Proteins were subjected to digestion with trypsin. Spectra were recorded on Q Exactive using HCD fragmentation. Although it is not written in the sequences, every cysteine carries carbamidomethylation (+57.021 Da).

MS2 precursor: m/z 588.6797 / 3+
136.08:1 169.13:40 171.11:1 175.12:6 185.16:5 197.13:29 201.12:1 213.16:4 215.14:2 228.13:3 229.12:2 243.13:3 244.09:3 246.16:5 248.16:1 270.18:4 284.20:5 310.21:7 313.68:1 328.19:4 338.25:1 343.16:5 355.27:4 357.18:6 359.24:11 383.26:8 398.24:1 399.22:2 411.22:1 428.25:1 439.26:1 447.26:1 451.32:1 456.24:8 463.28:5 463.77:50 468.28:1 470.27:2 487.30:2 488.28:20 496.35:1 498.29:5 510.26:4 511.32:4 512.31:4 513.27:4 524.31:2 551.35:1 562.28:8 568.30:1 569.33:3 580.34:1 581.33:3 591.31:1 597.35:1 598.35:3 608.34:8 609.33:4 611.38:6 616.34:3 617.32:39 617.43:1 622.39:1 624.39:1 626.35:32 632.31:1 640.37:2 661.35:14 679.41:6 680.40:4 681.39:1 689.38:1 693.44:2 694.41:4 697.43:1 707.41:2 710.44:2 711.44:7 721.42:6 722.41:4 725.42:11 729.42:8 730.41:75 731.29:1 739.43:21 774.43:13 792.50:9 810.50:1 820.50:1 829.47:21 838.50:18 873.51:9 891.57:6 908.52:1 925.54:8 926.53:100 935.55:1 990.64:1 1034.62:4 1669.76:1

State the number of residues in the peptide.
16 residues long.

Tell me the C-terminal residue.
R = arginine.

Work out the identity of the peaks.
y1: 175.12
y2: 246.16
y3: 359.24
y4: 488.28
y5: 617.32
y6: 730.41
y7: 829.47
y8: 926.53
y8++: 463.77
b2: 171.11
b3: 284.20
b4: 383.26
b5: 511.32
b6: 626.35
b7: 739.43
b8: 838.50
b9: 935.55
b10: 1034.62
y4-H2O: 470.27
y8-H2O: 908.52
b6-H2O: 608.34
b6-NH3: 609.33
b7-H2O: 721.42
a4: 355.27
a6: 598.35
a7: 711.44
a8: 810.50
internal VP-CO: 169.13
internal LV-CO: 185.16
internal VP: 197.13
internal DL-CO: 201.12
internal LV: 213.16
internal LE-CO: 215.14
internal VQ: 228.13
internal DL: 229.12
internal LE: 243.13
internal QD: 244.09
internal GLV: 270.18
internal LVP: 310.21
internal DLV: 328.19
internal VQD: 343.16
internal QDL: 357.18
internal GLVQ: 398.24
internal LVQD: 456.24
internal PVLEQ(deam): 568.30

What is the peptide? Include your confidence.
IGLVQDLVPVLEQ(deam)IAR
Reliability: very high, 99%